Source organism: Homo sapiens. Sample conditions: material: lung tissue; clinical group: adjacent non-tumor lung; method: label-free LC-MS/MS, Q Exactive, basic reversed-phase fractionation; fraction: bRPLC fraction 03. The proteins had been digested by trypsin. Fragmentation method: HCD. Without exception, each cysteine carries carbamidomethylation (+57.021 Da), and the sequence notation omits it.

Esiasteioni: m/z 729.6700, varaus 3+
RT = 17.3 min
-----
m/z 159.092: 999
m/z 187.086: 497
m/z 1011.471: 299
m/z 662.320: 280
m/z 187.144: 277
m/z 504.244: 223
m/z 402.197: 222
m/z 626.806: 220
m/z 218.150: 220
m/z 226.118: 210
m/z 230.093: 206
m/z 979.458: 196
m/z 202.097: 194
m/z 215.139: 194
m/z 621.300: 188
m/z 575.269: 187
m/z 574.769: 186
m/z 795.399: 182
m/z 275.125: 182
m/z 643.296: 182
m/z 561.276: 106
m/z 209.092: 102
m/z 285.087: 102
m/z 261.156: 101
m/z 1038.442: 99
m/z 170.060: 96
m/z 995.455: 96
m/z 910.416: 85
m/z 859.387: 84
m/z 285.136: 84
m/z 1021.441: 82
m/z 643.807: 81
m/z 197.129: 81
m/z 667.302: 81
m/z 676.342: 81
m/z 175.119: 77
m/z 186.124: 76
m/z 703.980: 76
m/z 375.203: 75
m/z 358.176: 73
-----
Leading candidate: [Carbamyl]-WDTNKVDHHTDKYENNK, probability 0.99
Molecular formula: C93H135N29O33
Monoisotopic mass: 2185.9777 Da
Error: +4.8 ppm
Explained intensity: 50%
Stretches of unproven order: D2-D7, N16-K17
Assigned peaks:
-----
m/z 159.092: 999 [immonium W]
m/z 187.086: 497 [none]
m/z 1011.471: 299 [y_8]
m/z 662.320: 280 [none]
m/z 187.144: 277 [none]
m/z 504.244: 223 [y_4]
m/z 402.197: 222 [none]
m/z 626.806: 220 [none]
m/z 218.150: 220 [none]
m/z 226.118: 210 [none]
m/z 230.093: 206 [b_1]
m/z 979.458: 196 [y_16++]
m/z 202.097: 194 [a_1]
m/z 215.139: 194 [none]
m/z 621.300: 188 [none]
m/z 575.269: 187 [y_9++ isotope]
m/z 574.769: 186 [y_9++]
m/z 795.399: 182 [y_6]
m/z 275.125: 182 [int HH]
m/z 643.296: 182 [y_10++]
m/z 561.276: 106 [none]
m/z 209.092: 102 [none]
m/z 285.087: 102 [none]
m/z 261.156: 101 [y_2]
m/z 1038.442: 99 [none]
m/z 170.060: 96 [none]
m/z 995.455: 96 [none]
m/z 910.416: 85 [y_7]
m/z 859.387: 84 [none]
m/z 285.136: 84 [none]
m/z 1021.441: 82 [b_8-H2O]
m/z 643.807: 81 [none]
m/z 197.129: 81 [none]
m/z 667.302: 81 [y_5]
m/z 676.342: 81 [none]
m/z 175.119: 77 [none]
m/z 186.124: 76 [none]
m/z 703.980: 76 [none]
m/z 375.203: 75 [y_3]
m/z 358.176: 73 [y_3-NH3]
-----